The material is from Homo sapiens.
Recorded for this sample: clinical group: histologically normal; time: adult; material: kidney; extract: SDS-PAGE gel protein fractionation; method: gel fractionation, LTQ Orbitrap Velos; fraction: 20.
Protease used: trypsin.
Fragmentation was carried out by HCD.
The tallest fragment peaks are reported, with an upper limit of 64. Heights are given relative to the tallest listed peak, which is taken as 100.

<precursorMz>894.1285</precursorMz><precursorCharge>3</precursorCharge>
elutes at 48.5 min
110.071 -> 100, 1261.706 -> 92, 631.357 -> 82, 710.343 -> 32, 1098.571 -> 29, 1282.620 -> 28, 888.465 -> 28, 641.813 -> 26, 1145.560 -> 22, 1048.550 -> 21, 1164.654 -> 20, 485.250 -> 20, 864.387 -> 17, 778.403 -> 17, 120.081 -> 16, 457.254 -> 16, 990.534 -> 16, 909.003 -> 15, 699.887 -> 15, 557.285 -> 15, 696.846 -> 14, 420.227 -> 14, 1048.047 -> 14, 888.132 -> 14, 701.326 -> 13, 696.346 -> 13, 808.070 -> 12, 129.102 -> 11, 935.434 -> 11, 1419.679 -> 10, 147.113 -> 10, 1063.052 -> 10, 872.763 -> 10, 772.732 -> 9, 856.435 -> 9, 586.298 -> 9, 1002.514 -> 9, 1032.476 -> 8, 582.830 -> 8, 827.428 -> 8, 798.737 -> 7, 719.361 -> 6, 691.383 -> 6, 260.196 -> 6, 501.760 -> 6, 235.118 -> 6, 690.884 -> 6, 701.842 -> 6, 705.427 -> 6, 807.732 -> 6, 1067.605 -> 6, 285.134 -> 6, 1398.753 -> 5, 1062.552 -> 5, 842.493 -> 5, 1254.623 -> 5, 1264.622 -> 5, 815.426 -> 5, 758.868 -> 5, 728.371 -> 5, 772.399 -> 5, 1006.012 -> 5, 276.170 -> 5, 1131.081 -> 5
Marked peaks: 147.113 y1 +K, 260.196 y2 +I, 420.227 y3 +C[Carbamidomethyl], 557.285 y4 +H, 1067.605 y9, 1164.654 y10 +P, 582.830 y10^2+, 1261.706 y11 +P, 631.357 y11^2+, 1398.753 y12 +H, 699.887 y12^2+, 909.003 y16^2+, 990.534 y17^2+ +Y, 1048.047 y18^2+ +D, 1098.571 y19^2+ +T, 778.403 y20^3+ +H, 827.428 y21^3+ +F, 856.435 y22^3+ +S, 485.250 b4, 586.298 b5 +T, 701.326 b6 +D, 864.387 b7 +Y, 1032.476 b9 +PA, 1145.560 b10 +L, 1282.620 b11 +H, 641.813 b11^2+, 1419.679 b12 +H, 710.343 b12^2+, 758.868 b13^2+ +P, 1006.012 b18^2+, 1062.552 b19^2+ +L, 1131.081 b20^2+ +H, 129.102 y1-H2O, 457.254 a4, 1254.623 a11, 888.132 precursor-H2O^3+, 235.118 internal-HP, 285.134 internal-FH, 110.071 imm H, 120.081 imm F, 888.465 precursor-H2O^3+ iso1, 1048.550 y18^2+ iso1, 1063.052 b19^2+ iso1
Candidate: LSFHTDYPALHHPPGVQLLHC[Carbamidomethyl]IK 0.99
Modified residues: carbamidomethylation on C21 | Molecular formula: C124H186N34O31S | Monoisotopic mass: 2679.3744 Da | Error: -4.0 ppm | Share of listed intensity explained: 84% | Bonds covered: 18 of 22 | Protein's organism: Homo sapiens | Precursor neutral mass: 2679.364 Da | Order not fixed by the main ion series: P8-A9, G15-L18